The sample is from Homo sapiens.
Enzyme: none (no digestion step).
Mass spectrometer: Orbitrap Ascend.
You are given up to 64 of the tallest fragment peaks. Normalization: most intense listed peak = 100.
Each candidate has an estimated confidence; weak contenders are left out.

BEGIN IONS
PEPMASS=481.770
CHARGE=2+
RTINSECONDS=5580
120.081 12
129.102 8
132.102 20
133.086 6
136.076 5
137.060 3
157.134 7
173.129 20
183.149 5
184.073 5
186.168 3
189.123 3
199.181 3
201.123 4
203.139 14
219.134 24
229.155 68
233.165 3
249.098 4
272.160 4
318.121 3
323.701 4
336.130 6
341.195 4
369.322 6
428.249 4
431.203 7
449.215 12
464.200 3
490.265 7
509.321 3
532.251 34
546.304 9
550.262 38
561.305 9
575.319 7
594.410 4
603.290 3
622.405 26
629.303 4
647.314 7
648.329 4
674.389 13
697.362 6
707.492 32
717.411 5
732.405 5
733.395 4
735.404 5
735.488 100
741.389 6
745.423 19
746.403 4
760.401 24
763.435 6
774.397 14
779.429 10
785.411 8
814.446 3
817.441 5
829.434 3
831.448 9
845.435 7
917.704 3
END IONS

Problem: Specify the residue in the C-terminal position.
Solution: L/I, that is, leucine or isoleucine.

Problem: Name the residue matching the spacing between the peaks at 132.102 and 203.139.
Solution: The difference is 71.037, which corresponds to alanine (A), residue mass 71.037.

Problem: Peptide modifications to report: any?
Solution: Reportable modification: yes; cyclisation to pyroglutamate on the N-terminus.

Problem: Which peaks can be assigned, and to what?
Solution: 132.102 y(1) | 203.139 y(2) | 249.098 b(2) | 336.130 b(3) | 449.215 b(4) | 550.262 b(5) | 647.314 b(6) | 760.401 b(7) | 318.121 b(3)-18 | 431.203 b(4)-18 | 532.251 b(5)-18 | 629.303 b(6)-18 | 732.405 a(7)

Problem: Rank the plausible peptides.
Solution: (pyro)-QHSITPLAL
Posterior probability: 0.99

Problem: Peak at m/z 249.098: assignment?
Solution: The peak at m/z 249.098 comes from b(2), that is, the first 2 residues (QH), charge 1+.